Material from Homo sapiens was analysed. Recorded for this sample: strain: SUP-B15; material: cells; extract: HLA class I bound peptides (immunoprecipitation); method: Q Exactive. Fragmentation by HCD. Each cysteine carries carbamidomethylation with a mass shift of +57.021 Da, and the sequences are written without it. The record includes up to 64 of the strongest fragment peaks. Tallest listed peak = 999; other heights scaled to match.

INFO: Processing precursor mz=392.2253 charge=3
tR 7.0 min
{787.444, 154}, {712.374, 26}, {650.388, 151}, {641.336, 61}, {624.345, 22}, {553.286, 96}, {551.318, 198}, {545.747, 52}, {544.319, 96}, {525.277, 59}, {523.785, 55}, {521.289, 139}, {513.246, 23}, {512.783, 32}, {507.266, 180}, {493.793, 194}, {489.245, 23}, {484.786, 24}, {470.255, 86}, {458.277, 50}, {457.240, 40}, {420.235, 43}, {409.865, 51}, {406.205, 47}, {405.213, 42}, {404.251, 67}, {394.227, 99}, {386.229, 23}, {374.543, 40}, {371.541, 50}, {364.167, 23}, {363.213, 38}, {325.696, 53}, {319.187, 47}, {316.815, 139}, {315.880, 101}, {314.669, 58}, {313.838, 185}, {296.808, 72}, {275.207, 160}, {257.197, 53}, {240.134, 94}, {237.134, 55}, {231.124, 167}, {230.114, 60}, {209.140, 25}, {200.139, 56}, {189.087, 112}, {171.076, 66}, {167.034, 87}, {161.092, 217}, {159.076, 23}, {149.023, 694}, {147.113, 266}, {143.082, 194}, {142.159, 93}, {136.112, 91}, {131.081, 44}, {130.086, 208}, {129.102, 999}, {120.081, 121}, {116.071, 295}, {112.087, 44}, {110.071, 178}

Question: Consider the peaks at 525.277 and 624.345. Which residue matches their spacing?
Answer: Gap of 99.068 observed, consistent with residue mass 99.068 for valine (V).

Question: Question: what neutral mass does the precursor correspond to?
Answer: The expression (m/z − 1.00728) × 3 evaluates to 1173.654 Da.

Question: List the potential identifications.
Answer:
  STAKHVFEKK 99%

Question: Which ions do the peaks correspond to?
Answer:
147.113 y1
275.207 y2
404.251 y3
551.318 y4
650.388 y5
325.696 y5^2+
787.444 y6
394.227 y6^2+
458.277 y7^2+
493.793 y8^2+
544.319 y9^2+
363.213 y9^3+
189.087 b2
525.277 b5
624.345 b6
129.102 y1-H2O
130.086 y1-NH3
257.197 y2-H2O
484.786 y8-H2O^2+
171.076 b2-H2O
507.266 b5-H2O
161.092 a2
405.213 int(FEK)
513.246 int(HVFE)
110.071 immonium H
120.081 immonium F